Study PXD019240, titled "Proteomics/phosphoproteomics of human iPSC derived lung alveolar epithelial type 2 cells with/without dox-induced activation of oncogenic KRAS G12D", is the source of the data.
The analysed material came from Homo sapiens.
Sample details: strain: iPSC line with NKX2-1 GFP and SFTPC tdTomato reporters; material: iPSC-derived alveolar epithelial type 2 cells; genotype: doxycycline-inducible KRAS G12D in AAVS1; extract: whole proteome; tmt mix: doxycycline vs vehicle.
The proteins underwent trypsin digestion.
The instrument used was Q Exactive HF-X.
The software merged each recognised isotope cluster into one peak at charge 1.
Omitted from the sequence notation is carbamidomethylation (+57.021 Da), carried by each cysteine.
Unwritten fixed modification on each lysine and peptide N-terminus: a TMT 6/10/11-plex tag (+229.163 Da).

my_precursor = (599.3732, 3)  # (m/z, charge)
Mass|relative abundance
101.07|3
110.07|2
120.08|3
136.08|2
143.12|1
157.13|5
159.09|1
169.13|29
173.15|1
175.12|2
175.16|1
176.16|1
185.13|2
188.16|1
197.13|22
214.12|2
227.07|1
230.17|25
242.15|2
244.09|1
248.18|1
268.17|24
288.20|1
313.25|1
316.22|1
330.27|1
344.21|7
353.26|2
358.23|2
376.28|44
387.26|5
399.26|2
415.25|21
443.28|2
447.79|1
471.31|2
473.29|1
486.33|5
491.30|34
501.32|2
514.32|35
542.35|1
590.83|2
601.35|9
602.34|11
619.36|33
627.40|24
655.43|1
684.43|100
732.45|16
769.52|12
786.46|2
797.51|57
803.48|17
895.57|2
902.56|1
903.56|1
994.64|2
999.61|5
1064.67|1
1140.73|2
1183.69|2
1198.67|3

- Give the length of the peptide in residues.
  13 residues long.

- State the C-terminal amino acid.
  Lysine (K)

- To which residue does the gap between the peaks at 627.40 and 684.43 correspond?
  The observed gap, 57.03, agrees with the residue mass of glycine (G), 57.02.

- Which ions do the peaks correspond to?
  101.07 is Q immonium | 157.13 is internal AL-CO | 169.13 is internal PV-CO | 185.13 is internal AL | 197.13 is internal PV | 230.17 is intact tag | 242.15 is internal LQ | 244.09 is internal QD | 268.17 is internal GLP | 316.22 is a1+ | 344.21 is b1+ | 376.28 is y1+ | 387.26 is a2+ | 415.25 is b2+ | 473.29 is y2-H2O+ | 486.33 is a3+ | 491.30 is y2+ | 514.32 is b3+ | 601.35 is y3-H2O+ | 602.34 is y3-NH3+ | 619.36 is y3+ | 627.40 is b4+ | 684.43 is b5+ | 732.45 is y4+ | 769.52 is a6+ | 786.46 is y5-NH3+ | 797.51 is b6+ | 803.48 is y5+ | 902.56 is y6+ | 903.56 is y6+ isotope | 999.61 is y7+ | 1064.67 is b9+

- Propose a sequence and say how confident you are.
  1. NAVLGLPVALQDK - 99%